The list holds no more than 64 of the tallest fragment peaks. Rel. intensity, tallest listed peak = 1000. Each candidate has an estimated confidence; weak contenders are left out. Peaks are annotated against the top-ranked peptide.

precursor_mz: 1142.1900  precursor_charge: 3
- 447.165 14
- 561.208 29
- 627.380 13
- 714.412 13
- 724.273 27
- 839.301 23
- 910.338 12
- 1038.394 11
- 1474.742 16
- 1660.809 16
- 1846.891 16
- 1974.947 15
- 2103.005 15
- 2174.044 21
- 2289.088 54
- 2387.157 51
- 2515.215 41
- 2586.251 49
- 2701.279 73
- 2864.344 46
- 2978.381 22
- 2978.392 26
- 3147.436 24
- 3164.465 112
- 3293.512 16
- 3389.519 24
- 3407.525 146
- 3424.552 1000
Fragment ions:
627.380,y5
714.412,y6 +S
1474.742,y12
1660.809,y14 +AD
1846.891,y15 +W
1974.947,y16 +Q
2103.005,y17 +Q
2174.044,y18 +A
2387.157,y20 +VN
2515.215,y21 +Q
2586.251,y22 +A
2701.279,y23 +D
2864.344,y24 +Y
2978.381,y25 +N
3164.465,y26 +W
3293.512,y27 +E
447.165,b3 +MEW
561.208,b4 +N
724.273,b5 +Y
839.301,b6 +D
910.338,b7 +A
1038.394,b8 +Q
3147.436,y26-17
3424.552,p
Rank 1: MEWNYDAQVNAQQWADKC[Carbamidomethyl]TFSHSPIELR (0.99)
Precursor error: +2.4 ppm | Explained intensity: 87% | Backbone bonds with an ion: 16 of 27 | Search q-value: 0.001 | From protein: Cysteine-rich secretory protein 1 (Crisp1, Q03401) | Position in protein: 63-90 | Observed mass: 3423.548 Da | Residues the ladder does not order: V9-N10, A15-D16, K17-H22, P24-R28

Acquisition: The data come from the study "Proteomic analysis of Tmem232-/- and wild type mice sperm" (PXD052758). The sample comes from Mus musculus. Conditions of this sample: material: sperm from caudal epididymis; time: 8 weeks old; multiplexed genotypes: Tmem232 knockout and wild type. Proteins were cut into peptides with trypsin. Instrument: timsTOF Pro. Fragments with a clear isotope pattern were recalculated as singly charged ions.